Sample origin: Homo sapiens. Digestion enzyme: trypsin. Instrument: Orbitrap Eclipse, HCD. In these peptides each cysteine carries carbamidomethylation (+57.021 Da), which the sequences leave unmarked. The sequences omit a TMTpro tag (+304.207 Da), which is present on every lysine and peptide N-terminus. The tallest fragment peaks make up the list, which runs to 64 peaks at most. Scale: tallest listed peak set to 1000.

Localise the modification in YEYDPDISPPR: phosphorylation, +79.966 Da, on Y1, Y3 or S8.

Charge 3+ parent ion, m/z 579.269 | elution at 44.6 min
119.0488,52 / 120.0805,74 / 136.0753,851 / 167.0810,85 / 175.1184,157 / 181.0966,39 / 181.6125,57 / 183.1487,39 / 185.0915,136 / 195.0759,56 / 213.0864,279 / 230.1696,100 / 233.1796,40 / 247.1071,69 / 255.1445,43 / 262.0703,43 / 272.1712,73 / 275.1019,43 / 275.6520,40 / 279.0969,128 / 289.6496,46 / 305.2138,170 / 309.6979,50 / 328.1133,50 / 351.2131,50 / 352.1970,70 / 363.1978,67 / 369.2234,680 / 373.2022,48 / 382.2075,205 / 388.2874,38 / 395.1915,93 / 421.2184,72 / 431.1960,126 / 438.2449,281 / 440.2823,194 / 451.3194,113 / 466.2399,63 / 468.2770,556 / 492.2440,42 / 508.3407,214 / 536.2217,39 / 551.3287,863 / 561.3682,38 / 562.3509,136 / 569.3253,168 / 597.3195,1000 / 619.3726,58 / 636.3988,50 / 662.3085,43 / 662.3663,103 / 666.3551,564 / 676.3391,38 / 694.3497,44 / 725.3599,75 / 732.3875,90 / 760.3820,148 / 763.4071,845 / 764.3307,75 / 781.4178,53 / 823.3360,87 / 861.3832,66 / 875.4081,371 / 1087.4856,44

S8 is the modified position, so the peptide reads YEYDPDIS[Phospho]PPR. The ions y7(2+) at 431.1960, b3 at 760.3820 and b4 at 875.4081 fit S8 and not Y3. On the basis of b1 at 468.2770, b2 at 597.3195 and b4 at 875.4081, the site that fits is S8, not Y1.

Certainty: 99%
Assigned peaks: 136.0753 (immonium Y) | 175.1184 (y1) | 185.0915 (internal DP-CO) | 213.0864 (internal DP) | 255.1445 (y2-NH3) | 272.1712 (y2) | 279.0969 (internal YD) | 305.2138 (cleaved tag) | 328.1133 (internal DPD) | 351.2131 (y3-H2O) | 352.1970 (y3-NH3) | 369.2234 (y3) | 382.2075 (y7-H3PO4(2+)) | 431.1960 (y7(2+)) | 438.2449 (y4-H3PO4) | 440.2823 (a1) | 468.2770 (b1) | 536.2217 (y4) | 551.3287 (y5-H3PO4) | 569.3253 (a2) | 597.3195 (b2) | 666.3551 (y6-H3PO4) | 732.3875 (a3) | 760.3820 (b3) | 763.4071 (y7-H3PO4) | 764.3307 (y6) | 861.3832 (y7) | 875.4081 (b4) | 1087.4856 (b6)